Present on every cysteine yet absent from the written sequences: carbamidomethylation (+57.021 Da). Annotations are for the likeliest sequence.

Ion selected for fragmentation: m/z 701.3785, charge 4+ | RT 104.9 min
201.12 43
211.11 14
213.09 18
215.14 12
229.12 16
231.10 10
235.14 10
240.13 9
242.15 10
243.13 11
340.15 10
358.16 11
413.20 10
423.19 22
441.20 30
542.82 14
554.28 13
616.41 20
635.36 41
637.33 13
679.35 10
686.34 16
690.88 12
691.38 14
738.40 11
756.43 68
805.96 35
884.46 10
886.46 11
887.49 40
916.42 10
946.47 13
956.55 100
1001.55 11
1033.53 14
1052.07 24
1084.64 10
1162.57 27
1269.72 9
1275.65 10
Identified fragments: a2 = 201.12, b2-H2O = 211.11, internal ET-H2O = 213.09, internal TI = 215.14, b2 = 229.12, internal ET = 231.10, internal IQ = 242.15, internal LE = 243.13, b3-H2O = 340.15, b3 = 358.16, b4-H2O = 441.20, y9^2+ = 542.82, b5-H2O = 554.28, y5 = 616.41, y11^2+ = 635.36, y12-H2O^2+ = 690.88, y12-H2O^2+ iso1 = 691.38, y13^2+ = 756.43, y14^2+ = 805.96, y15^2+ = 887.49, b8 = 916.42, y8 = 956.55, y17^2+ = 1001.55, y18^2+ = 1052.07, y9 = 1084.64, y11 = 1269.72
Top hit: EVETIQTDIYVLEGQKPQDTIVKR - confident
Modifications: none | Chemical formula: C123H204N32O42 | Calculated monoisotopic mass: 2801.4811 Da | Error: +1.4 ppm | Explained intensity: 76% | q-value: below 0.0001 | Protein's organism: Sparus aurata

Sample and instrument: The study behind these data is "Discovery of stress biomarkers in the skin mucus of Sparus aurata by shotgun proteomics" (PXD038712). In terms of species, the sample is from Sparus aurata. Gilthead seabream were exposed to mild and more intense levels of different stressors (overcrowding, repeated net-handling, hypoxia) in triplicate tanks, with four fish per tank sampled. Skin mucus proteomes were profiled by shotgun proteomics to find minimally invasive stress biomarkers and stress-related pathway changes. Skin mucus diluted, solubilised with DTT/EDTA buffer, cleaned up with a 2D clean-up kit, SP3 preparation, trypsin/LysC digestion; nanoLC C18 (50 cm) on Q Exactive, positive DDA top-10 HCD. The sample: material: skin mucus; treatment: hypoxia. Proteolysis was carried out with trypsin. The instrument in this experiment was Q Exactive.